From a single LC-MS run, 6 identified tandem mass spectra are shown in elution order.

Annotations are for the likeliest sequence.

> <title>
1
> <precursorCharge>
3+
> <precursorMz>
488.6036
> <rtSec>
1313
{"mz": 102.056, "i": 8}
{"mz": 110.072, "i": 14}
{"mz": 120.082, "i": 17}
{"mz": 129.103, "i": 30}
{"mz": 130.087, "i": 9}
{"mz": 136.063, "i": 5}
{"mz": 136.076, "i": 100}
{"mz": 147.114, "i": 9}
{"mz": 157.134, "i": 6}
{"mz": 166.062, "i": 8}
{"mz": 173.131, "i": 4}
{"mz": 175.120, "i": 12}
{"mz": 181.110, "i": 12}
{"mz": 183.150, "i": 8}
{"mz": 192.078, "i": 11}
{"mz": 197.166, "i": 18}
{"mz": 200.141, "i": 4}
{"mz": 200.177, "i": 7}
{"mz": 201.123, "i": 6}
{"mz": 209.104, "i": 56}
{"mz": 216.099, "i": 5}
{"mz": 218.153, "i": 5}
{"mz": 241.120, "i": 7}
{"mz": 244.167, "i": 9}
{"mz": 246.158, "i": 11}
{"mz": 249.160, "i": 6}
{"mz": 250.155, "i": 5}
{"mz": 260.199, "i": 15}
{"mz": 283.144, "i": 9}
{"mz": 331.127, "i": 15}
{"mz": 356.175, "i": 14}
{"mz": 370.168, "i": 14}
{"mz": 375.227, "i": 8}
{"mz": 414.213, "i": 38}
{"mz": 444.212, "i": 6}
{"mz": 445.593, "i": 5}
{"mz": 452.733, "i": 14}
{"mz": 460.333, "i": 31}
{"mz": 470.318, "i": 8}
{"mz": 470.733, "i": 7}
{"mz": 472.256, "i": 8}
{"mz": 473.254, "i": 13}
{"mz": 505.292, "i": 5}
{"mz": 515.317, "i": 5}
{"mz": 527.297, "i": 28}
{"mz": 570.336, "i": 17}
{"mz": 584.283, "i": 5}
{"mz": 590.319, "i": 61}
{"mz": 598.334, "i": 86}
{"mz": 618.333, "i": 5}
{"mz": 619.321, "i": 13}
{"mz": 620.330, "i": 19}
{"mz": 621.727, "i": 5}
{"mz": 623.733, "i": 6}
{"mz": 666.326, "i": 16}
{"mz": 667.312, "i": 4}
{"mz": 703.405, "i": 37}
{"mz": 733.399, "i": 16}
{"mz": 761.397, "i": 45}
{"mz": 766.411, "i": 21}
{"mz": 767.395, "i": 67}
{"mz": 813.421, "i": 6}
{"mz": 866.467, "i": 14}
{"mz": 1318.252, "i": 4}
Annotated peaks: immonium E 102.056, y1-H2O+ 129.103, y1-NH3+ 130.087, immonium Y 136.076, y1+ 147.114, LS-CO internal 173.131, LS internal 201.123, SQ internal 216.099, y2+ 260.199, SQD internal 331.127, y3+ 375.227, b3+ 414.213, LSQD internal 444.212, b8-H2O++ 472.256, b4+ 527.297, a5+ 570.336, y5+ 590.319, b5+ 598.334, y6+ 703.405, a6+ 733.399, b6+ 761.397, y7+ 866.467
Candidates, best first:
1) RQELAYLSQDLK [0.99]

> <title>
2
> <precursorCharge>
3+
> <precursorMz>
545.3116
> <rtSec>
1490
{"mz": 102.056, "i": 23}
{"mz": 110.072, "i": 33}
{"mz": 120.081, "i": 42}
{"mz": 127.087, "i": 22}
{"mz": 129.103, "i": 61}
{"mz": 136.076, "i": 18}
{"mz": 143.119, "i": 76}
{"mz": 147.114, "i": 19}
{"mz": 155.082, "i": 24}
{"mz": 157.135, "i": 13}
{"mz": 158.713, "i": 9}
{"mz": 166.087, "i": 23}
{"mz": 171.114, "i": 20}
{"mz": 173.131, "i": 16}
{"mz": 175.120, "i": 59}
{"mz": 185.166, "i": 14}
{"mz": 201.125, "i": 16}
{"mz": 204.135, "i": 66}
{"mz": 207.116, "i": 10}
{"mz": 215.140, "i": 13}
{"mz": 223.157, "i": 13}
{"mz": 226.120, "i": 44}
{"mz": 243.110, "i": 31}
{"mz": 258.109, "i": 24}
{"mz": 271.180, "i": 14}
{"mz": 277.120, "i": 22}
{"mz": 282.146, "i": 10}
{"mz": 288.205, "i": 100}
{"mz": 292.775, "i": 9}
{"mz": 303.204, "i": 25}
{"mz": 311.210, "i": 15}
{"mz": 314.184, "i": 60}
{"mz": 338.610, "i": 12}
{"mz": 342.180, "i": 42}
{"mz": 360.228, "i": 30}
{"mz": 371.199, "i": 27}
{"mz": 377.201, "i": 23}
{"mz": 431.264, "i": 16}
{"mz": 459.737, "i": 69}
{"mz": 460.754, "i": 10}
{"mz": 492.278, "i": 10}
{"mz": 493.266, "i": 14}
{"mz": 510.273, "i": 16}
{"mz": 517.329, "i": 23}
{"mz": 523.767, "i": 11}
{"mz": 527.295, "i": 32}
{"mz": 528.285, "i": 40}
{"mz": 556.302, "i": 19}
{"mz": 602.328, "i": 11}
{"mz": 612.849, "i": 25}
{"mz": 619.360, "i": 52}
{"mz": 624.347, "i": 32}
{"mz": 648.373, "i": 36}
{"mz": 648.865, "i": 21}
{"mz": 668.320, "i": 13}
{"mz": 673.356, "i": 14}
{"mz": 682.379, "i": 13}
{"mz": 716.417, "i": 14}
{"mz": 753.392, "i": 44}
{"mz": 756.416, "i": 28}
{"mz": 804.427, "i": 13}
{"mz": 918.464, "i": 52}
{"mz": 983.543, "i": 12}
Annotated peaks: immonium H 110.072, a2+ 127.087, immonium Y 136.076, b2+ 155.082, y1+ 175.120, b3+ 226.120, GAN internal 243.110, y8++ 492.278, y10++ 556.302, y5-NH3+ 602.328, y11++ 612.849, y5+ 619.360, y12++ 648.373, y6+ 756.416, y8+ 983.543
Candidates, best first:
1) GPAIALGANIHPAIYR [0.99]

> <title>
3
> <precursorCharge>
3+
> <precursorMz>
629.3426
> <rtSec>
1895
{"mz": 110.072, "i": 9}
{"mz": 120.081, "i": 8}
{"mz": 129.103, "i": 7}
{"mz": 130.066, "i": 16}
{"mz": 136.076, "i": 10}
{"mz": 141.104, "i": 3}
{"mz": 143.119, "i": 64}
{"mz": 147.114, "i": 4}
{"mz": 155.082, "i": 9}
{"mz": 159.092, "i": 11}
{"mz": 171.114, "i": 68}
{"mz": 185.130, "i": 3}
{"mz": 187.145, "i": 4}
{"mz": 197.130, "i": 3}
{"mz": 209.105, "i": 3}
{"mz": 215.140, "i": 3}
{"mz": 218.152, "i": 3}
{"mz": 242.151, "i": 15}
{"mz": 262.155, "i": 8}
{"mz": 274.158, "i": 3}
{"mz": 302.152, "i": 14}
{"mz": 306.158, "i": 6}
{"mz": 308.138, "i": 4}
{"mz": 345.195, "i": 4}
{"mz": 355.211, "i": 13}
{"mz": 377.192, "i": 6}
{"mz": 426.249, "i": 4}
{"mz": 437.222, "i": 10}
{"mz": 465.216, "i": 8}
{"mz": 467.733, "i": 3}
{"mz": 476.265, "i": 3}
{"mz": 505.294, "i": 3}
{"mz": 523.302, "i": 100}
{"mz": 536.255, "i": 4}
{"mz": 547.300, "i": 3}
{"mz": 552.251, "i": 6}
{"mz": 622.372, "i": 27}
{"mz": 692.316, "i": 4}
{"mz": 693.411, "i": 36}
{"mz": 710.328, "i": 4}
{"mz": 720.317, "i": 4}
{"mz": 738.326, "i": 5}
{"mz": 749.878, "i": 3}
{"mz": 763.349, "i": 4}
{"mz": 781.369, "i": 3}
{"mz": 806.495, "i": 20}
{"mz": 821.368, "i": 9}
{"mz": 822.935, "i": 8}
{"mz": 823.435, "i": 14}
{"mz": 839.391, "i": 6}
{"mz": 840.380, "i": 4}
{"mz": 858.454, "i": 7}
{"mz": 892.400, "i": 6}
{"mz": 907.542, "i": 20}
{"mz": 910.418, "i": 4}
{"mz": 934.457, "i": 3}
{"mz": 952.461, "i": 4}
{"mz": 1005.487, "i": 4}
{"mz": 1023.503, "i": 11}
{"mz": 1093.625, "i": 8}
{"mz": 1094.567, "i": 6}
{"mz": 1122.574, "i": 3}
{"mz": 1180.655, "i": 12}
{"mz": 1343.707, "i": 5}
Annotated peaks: immonium H 110.072, immonium F 120.081, y1-H2O+ 129.103, immonium Y 136.076, a2+ 143.119, y1+ 147.114, PG internal 155.082, immonium W 159.092, b2+ 171.114, LA internal 185.130, TL-CO internal 187.145, VP internal 197.130, AH internal 209.105, TL internal 215.140, y2+ 218.152, b3+ 242.151, y5++ 262.155, PGF internal 302.152, PAH internal 306.158, y3+ 355.211, y4+ 426.249, PGFY internal 465.216, y5+ 523.302, PGFYS internal 552.251, y6+ 622.372, y7+ 693.411, PGFYSW internal 738.326, y8+ 806.495, y15++ 822.935, y15++ M+1 823.435, y16++ 858.454, y9+ 907.542, y10+ 1093.625, y11+ 1180.655, y12+ 1343.707
Candidates, best first:
1) AVAPGFYSWTLAVPAHAK [0.99]

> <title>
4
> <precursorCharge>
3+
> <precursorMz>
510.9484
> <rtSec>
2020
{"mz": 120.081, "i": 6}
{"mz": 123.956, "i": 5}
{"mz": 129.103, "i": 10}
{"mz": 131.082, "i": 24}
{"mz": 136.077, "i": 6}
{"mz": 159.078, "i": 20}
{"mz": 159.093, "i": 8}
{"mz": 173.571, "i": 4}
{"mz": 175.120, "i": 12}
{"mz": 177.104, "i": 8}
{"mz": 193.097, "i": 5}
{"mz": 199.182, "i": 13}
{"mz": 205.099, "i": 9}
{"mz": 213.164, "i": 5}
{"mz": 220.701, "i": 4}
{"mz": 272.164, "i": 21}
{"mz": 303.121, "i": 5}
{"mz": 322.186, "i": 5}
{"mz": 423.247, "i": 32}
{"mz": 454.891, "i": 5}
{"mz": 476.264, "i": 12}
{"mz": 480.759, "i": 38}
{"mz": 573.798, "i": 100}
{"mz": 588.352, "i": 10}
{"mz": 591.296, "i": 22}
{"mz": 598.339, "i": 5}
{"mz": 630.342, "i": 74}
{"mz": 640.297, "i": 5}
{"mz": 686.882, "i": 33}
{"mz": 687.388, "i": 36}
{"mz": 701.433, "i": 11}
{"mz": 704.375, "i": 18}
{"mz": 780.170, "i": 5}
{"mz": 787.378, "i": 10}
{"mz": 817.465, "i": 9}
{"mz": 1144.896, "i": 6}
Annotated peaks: a2+ 131.082, b2+ 159.078, immonium W 159.093, y1+ 175.120, b3+ 272.164, y8++ 423.247, y9++ 480.759, y10++ 573.798, y11++ 630.342, y12++ 686.882, y12++ M+1 687.388
Candidates, best first:
1) SALLWDVMGGVARR [0.90]

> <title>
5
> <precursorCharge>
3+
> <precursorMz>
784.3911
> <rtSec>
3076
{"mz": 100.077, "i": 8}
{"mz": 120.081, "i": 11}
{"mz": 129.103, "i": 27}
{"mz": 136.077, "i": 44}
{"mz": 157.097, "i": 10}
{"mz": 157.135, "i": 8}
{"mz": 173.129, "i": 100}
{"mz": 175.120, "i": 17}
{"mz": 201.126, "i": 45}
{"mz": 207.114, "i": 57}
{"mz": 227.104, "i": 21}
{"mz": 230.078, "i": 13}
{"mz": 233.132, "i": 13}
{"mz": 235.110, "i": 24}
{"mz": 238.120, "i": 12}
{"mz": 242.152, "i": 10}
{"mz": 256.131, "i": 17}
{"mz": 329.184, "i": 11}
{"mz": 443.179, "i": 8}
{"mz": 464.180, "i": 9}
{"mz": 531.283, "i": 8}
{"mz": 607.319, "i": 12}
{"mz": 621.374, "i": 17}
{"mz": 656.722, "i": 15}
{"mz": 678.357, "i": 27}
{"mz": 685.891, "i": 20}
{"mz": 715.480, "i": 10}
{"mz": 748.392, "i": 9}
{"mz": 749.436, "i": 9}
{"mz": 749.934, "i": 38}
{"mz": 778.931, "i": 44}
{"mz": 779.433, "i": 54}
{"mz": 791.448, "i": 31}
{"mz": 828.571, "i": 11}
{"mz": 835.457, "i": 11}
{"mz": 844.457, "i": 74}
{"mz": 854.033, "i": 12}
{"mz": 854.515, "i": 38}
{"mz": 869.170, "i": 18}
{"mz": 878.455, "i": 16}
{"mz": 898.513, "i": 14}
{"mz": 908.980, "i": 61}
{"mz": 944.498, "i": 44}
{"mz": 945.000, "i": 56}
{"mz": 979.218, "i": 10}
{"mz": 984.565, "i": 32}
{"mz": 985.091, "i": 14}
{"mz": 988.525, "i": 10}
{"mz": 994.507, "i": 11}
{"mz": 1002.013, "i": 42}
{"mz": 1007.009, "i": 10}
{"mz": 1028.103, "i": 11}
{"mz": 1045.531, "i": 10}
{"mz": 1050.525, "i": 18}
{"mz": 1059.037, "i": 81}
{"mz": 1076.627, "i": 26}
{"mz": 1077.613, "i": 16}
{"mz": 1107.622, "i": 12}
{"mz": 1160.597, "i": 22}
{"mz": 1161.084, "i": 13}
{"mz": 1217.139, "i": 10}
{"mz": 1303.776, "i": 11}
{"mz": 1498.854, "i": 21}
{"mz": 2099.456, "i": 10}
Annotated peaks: immonium Y 136.077, y1+ 175.120, a2+ 207.114, b2+ 235.110, b4+ 464.180, y11++ 621.374, y12++ 685.891, y13++ 778.931, y13++ M+1 779.433, y14-H2O++ 835.457, y14++ 844.457, y15++ 908.980, y16++ 944.498, y16++ M+1 945.000, y17++ 1002.013, y18-NH3++ 1050.525, y18++ 1059.037
Candidates, best first:
1) AYNDAEMWEGIESLLGQIRR [0.90]

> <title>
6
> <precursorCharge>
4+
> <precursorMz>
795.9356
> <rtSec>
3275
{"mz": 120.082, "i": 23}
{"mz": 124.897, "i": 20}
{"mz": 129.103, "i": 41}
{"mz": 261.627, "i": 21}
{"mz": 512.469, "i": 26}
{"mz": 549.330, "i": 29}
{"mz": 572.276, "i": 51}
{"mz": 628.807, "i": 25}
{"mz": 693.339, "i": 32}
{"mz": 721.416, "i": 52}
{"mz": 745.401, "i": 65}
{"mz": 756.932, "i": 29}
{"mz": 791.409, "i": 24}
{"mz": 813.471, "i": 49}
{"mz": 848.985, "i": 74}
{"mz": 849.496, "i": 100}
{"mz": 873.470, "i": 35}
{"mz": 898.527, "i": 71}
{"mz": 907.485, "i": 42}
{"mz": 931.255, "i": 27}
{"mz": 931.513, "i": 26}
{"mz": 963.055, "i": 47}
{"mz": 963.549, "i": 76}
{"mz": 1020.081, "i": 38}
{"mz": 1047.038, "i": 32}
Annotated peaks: b10++ 572.276, b11++ 628.807, b12++ 693.339, y13++ 721.416, y14++ 756.932, precursor-H2O++++ 791.409, y15++ 813.471, y16++ 848.985, y8+ 873.470, y17++ 898.527, y18++ 963.055, y18++ M+1 963.549
Candidates, best first:
1) LTTREPDDSQLEVALAALERVLASGQELR [0.90]

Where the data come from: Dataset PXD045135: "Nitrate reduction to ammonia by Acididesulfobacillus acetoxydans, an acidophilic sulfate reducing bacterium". This one is from Acididesulfobacillus acetoxydans. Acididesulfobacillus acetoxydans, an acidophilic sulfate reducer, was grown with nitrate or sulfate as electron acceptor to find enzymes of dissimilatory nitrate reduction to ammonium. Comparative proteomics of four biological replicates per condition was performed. Sample details: strain: DSM 29876; material: cells; medium: anoxic basal medium with glycerol and yeast extract; time: mid-exponential phase; treatment: nitrate as electron acceptor (20 mM nitrate). Digestion was done with trypsin. Instrument and fragmentation method: Orbitrap Exploris 480, HCD.